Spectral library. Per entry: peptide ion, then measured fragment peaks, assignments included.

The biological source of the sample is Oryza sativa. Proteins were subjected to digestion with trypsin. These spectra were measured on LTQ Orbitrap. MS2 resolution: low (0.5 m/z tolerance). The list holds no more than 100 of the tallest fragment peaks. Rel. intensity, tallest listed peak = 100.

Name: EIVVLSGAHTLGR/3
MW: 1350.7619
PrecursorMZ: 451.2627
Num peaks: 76
175.1 2 y1
197.1 1
198.5 1
199.2 9
200.2 2
215.3 2
227.0 16
228.1 3
232.2 3 y2
243.0 2
283.3 4
292.3 6
304.3 3
314.2 3 a3
314.9 1
323.9 5
327.8 2
328.9 3
337.9 3
338.9 1
345.4 2
347.3 1
353.3 1
356.3 23 y7++
370.7 9 y11+++
375.2 15
376.3 3
381.8 1
390.9 4
395.0 7
399.7 100 y8++
402.4 2
404.9 2
407.2 3
408.5 2
409.2 3
410.2 2
423.0 44
427.1 3
428.2 2
433.2 2
438.3 2
439.2 9
440.0 1
442.1 92
443.2 2
446.6 1
456.3 42 y9++
466.1 1
474.4 13
475.4 6
496.9 1
505.8 39 y10++
506.6 1
508.3 3
526.2 7
527.4 1
536.1 25
551.6 1
555.4 15 y11++
565.3 1
579.4 1
583.4 4 y5
587.4 6
588.4 2
597.4 2
598.3 1
605.3 1
623.2 5
674.4 56
675.4 41
707.6 1
711.5 4 y7
726.4 1
788.6 2
798.4 3 y8
Estimated probability: 0.99